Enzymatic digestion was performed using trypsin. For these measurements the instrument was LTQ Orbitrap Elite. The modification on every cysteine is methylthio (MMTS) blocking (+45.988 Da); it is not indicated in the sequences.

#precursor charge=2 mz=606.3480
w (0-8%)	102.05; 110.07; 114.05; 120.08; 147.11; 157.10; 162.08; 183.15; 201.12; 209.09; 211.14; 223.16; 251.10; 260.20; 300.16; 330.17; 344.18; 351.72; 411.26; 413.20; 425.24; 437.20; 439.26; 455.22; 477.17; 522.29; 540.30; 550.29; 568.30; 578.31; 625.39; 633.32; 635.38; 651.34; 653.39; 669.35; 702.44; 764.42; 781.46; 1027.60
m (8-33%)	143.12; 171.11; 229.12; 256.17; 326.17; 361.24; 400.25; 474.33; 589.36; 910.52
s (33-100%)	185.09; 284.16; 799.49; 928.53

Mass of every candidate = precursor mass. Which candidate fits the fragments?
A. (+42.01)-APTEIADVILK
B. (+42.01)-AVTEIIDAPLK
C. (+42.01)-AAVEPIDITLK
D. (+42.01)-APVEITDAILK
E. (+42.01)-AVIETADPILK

Final answer: C, (+42.01)-AAVEPIDITLK. Matching b and y ions: 3 for A, 3 for B, 15 for C, 3 for D and 3 for E.

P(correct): 99%
Labelled peaks:
immonium E	102.05
b1	114.05
internal-AV-CO	143.12
y1	147.11
a2	157.10
internal-AV	171.11
internal-PI-CO	183.15
b2	185.09
internal-VE-CO	201.12
internal-PI	211.14
internal-VE	229.12
a3	256.17
y2	260.20
b3	284.16
internal-AVE	300.16
internal-VEP	326.17
internal-DIT	330.17
y6²⁺	351.72
y3	361.24
y7²⁺	400.25
b4	413.20
internal-VEPI	439.26
y4	474.33
internal-PIDIT	540.30
y5	589.36
y6	702.44
y7	799.49
y8-H2O	910.52
y8	928.53
y9	1027.60